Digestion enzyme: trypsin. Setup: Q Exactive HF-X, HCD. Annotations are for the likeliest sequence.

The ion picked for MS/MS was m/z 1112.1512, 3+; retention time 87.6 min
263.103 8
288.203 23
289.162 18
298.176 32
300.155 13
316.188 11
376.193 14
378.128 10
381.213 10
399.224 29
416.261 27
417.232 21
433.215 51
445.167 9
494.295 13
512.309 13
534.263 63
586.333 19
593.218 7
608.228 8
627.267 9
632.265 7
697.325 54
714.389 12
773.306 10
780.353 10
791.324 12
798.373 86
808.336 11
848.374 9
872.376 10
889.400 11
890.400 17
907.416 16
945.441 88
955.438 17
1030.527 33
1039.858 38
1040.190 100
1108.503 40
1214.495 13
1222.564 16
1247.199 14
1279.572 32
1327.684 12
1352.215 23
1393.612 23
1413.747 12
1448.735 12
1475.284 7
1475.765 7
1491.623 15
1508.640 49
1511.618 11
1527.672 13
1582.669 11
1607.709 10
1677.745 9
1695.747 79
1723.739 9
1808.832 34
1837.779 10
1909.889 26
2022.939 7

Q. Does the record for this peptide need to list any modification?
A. None to report.

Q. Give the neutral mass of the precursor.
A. Multiplying (m/z − 1.00728) by 3 gives a neutral mass of 3333.432 Da.

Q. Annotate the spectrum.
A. y3 +GGR (289.162), y4 +S (376.193), y5 +G (433.215), y6 +T (534.263), y7 +Y (697.325), y8 +T (798.373), y9 +F (945.441), y10 +Y (1108.503), y12 +GN (1279.572), y13 +N (1393.612), y14 +D (1508.640), y15 +V (1607.709), b5 (445.167), b6 +Y (608.228), b9 +SLV (907.416), y14-NH3 (1491.623), b8-NH3 (791.324), b9-H2O (889.400)

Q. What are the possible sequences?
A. SNDGAYSLVLAGGYEDDVDNGNYFTYTGSGGR
Certainty: confident, 99%